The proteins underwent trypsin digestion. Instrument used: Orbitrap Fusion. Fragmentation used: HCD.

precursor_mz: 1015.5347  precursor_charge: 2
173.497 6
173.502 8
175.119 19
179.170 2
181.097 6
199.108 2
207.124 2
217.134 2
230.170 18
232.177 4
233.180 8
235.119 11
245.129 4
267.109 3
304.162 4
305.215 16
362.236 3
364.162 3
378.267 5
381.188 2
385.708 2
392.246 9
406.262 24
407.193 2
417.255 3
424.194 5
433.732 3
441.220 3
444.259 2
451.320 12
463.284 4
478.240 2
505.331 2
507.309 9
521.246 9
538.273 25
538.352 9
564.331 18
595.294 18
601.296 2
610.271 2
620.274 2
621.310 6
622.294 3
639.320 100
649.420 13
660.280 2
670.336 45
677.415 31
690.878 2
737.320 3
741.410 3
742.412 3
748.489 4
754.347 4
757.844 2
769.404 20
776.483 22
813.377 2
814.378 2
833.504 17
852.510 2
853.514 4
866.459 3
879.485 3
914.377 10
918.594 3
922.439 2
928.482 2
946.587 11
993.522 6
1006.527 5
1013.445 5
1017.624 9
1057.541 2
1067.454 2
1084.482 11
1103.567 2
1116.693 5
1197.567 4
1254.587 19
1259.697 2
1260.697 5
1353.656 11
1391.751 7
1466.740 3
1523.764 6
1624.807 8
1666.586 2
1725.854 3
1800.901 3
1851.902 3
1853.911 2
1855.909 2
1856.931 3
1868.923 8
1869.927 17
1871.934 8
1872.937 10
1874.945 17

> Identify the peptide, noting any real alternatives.
(+304.21)-TTGLVGLAVC(+57.02)DTPHER (99%)

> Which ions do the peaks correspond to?
m/z 175.119: y1+
m/z 304.162: y2+
m/z 441.220: y3+
m/z 538.273: y4+
m/z 639.320: y5+
m/z 754.347: y6+
m/z 914.377: y7+
m/z 1013.445: y8+
m/z 1084.482: y9+
m/z 1197.567: y10+
m/z 1254.587: y11+
m/z 1353.656: y12+
m/z 1466.740: y13+
m/z 1523.764: y14+
m/z 1624.807: y15+
m/z 406.262: b1+
m/z 507.309: b2+
m/z 564.331: b3+
m/z 677.415: b4+
m/z 776.483: b5+
m/z 833.504: b6+
m/z 946.587: b7+
m/z 1017.624: b8+
m/z 1116.693: b9+
m/z 1391.751: b11+
m/z 928.482: b15++
m/z 424.194: y3-NH3+
m/z 521.246: y4-NH3+
m/z 621.310: y5-H2O+
m/z 622.294: y5-NH3+
m/z 737.320: y6-NH3+
m/z 1067.454: y9-NH3+
m/z 378.267: a1+
m/z 649.420: a4+
m/z 748.489: a5+
m/z 918.594: a7+
m/z 1006.527: precursor-H2O++
m/z 181.097: int(TP-H2O)
m/z 199.108: int(TP)
m/z 207.124: int(PH-CO)
m/z 235.119: int(PH)
m/z 267.109: int(HE)
m/z 364.162: int(PHE)
m/z 305.215: tag ion

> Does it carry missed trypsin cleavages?
Zero missed sites.

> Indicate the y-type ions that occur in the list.
y1, y2, y3, y4, y5, y6, y7, y8, y9, y10, y11, y12, y13, y14 and y15.

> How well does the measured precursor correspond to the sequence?
The m/z should be 1015.5366 in theory, so the error is -1.9 ppm.